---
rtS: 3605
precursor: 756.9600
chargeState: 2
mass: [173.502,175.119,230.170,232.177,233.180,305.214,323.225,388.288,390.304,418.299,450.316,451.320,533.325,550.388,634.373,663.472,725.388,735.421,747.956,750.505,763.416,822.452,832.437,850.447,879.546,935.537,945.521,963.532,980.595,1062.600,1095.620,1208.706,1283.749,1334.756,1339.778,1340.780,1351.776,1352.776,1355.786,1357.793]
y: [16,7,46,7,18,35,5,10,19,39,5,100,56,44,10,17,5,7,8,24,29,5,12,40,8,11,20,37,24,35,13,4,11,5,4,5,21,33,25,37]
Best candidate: [+304.2071]-LDTESLVK[+304.2071] (0.99)
Modifications: a TMTpro tag on the N-terminus and a TMTpro tag on K8
Chemical formula: C55[13C]14H119N11[15N]4O21
Error: -0.1 ppm
Intensity explained: 69%
Cleavages seen: 7 of 7
Taxon: Rattus norvegicus
Neutral mass: 1511.905 Da
Stretches of unproven order: none
Assigned peaks: y1 451.320; y2 550.388; y3 663.472; y4 750.505; y5 879.546; y6 980.595; y7 1095.620; b1 418.299; b2 533.325; b3 634.373; b4 763.416; b5 850.447; b6 963.532; b7 1062.600; b5-18 832.437; b6-18 945.521; a1 390.304; a4 735.421; a5 822.452; a6 935.537; precursor-18^2 747.956; cleaved tag 305.214

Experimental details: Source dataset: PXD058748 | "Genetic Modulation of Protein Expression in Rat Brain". The material is from Rattus norvegicus. Experimental condition: material: whole brain. Enzymatic digestion was performed using trypsin. Instrument: Orbitrap Fusion; fragmentation: HCD.